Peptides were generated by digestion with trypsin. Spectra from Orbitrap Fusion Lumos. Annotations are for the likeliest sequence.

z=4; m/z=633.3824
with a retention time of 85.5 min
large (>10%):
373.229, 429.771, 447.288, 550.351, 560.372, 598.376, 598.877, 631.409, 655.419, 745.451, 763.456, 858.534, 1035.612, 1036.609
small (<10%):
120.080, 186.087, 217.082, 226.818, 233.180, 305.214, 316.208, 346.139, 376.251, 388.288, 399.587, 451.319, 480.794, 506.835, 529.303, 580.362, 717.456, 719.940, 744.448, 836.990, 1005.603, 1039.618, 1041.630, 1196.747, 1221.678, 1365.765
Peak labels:
  451.319 y1
  580.362 y2
  506.835 y3^2
  550.351 y4^2
  1196.747 y5
  598.877 y5^2
  399.587 y5^3
  655.419 y6^2
  719.940 y7^2
  763.456 y8^2
  836.990 y9^2
  376.251 b1
  447.288 b2
  560.372 b3
  631.409 b4
  745.451 b5
  858.534 b6
  1005.603 b7
  1221.678 b9
  717.456 a5
  186.087 internal AN
  217.082 internal SE
  120.080 imm. F
  305.214 tag ion
Likeliest peptide: (+304.21)-AALANLFSELPSK(+304.21)EK(+304.21)
Match confidence: possible, 50%
Competing matches: (+304.21)-AALANIFSELPSK(+304.21)EK(+304.21) (possible, 50%)
I/L variants: identical fragment masses.
Precursor neutral mass: 2529.500 Da